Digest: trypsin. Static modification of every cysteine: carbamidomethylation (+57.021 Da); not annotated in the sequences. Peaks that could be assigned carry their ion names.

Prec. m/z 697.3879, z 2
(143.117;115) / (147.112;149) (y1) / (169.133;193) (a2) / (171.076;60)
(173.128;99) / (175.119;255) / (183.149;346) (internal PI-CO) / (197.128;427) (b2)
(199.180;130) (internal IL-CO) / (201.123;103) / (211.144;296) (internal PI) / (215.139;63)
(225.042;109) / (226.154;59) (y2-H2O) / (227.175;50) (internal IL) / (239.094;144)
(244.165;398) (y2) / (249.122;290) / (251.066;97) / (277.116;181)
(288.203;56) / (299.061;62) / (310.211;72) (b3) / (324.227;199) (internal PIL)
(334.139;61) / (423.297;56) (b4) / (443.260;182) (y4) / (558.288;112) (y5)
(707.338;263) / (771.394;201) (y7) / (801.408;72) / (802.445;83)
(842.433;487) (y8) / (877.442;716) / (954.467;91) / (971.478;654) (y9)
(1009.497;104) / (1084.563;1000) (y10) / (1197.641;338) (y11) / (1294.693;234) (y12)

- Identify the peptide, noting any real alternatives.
  1. VPILEANVDAQPK - secure, 99%

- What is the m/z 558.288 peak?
  The m/z 558.288 peak is y5, meaning the last 5 residues (DAQPK), charge 1+.

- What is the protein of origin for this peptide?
  Complement factor H-related protein 5 (CFHR5, Q9BXR6), residues 149 to 161.

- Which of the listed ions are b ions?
  b2, b3 and b4.